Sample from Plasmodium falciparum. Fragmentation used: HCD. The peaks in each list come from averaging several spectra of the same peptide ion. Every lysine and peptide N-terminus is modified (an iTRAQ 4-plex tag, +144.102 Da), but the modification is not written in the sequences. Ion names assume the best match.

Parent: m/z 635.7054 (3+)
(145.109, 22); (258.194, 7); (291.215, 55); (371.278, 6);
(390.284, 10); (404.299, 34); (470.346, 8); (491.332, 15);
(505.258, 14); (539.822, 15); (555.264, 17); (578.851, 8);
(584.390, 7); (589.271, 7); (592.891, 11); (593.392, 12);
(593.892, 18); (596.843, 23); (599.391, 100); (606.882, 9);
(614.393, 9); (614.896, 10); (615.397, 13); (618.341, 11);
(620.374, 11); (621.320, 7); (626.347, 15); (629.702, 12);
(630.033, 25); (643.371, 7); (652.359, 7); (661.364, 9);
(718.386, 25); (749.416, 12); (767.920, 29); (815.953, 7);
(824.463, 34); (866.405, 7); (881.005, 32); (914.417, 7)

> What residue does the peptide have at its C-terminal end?
Lysine, symbol K.

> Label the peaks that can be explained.
291.215 -> y1 +K, 390.284 -> y2 +V, 491.332 -> y3 +T, 620.374 -> y4 +E, 749.416 -> y5 +E, 539.822 -> y7++ +GK, 596.843 -> y8++ +N, 661.364 -> y9++ +E, 718.386 -> y10++ +N, 767.920 -> y11++ +V, 824.463 -> y12++ +I, 258.194 -> b1 +I, 371.278 -> b2 +I, 470.346 -> b3 +V, 584.390 -> b4 +N, 578.851 -> b8++, 643.371 -> b9++ +E, 652.359 -> y9-H2O++, 815.953 -> y12-NH3++, 629.702 -> parent-H2O+++, 630.033 -> parent-NH3+++, 145.109 -> whole tag

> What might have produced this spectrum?
IIVNENGKEETVK
Confidence: secure, 99%
Not ruled out: n/a

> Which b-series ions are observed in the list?
b1, b2, b3, b4, b8 and b9.